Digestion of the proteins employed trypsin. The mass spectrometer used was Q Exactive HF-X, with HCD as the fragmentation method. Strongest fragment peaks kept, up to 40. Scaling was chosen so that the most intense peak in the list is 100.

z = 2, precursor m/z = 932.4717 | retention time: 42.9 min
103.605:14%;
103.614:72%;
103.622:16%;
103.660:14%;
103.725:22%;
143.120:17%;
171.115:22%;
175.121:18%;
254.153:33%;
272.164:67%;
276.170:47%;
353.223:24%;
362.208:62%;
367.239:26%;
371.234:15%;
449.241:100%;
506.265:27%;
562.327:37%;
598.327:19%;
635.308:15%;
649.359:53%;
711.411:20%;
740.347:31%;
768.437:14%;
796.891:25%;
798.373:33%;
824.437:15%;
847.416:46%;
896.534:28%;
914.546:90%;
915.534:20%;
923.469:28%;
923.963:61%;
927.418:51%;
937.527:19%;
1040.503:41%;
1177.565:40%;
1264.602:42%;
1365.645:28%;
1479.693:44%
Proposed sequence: GITINTSHIEYETETR, 0.99
Modified residues: none | Formula: C79H126N22O30 | Calculated mass: 1862.9010 Da | Intensity explained: 56% | Bond coverage: 13 of 15 | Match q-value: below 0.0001 | Organism: Carnobacterium divergens | Neutral mass: 1862.929 Da
What each peak is:
a2: 143.120
b2: 171.115
y1: 175.121
b3-H2O: 254.153
b3: 272.164
y2: 276.170
b4-H2O: 367.239
y4: 506.265
y5: 635.308
y12^2: 740.347
y13^2: 796.891
y6: 798.373
b8: 824.437
y14^2: 847.416
precursor-H2O^2: 923.469
precursor-NH3^2: 923.963
y7: 927.418
b9: 937.527
y8: 1040.503
y9: 1177.565
y10: 1264.602
y11: 1365.645
y12: 1479.693